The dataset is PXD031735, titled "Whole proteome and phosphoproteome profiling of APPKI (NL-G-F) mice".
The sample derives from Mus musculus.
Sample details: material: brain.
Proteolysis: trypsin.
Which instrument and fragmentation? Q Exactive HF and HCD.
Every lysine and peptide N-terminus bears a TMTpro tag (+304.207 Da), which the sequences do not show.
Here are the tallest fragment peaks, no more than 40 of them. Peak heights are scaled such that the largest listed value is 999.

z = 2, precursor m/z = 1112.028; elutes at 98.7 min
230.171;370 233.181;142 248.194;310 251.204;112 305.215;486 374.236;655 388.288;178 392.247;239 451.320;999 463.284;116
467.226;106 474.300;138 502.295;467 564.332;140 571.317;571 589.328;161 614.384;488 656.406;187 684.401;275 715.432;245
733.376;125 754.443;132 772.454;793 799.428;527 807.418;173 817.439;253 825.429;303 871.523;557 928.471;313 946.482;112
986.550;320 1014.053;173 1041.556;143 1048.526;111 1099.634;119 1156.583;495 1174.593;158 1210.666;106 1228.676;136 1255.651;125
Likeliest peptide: S[+79.9663]QS[+79.9663]IDEIDVGTYK
Certainty: very high
PTMs: phosphorylation on S1 and phosphorylation on S3
Intensity explained: 42%
Cleavages seen: 8 of 12
From protein: Leucine-rich repeat-containing protein 7 (Lrrc7, Q80TE7)
Protein's organism: Mus musculus
Observed mass: 2222.041 Da
Stretches of unproven order: S1-D5
Peak identities:
mz,ion
451.32,y1
772.45,y4
871.52,y5
614.38,y2
305.22,cleaved tag
502.30,b2-H3PO4
986.55,y6
715.43,y3
1228.68,y8
754.44,y4-H2O
1099.63,y7
1210.67,y8-H2O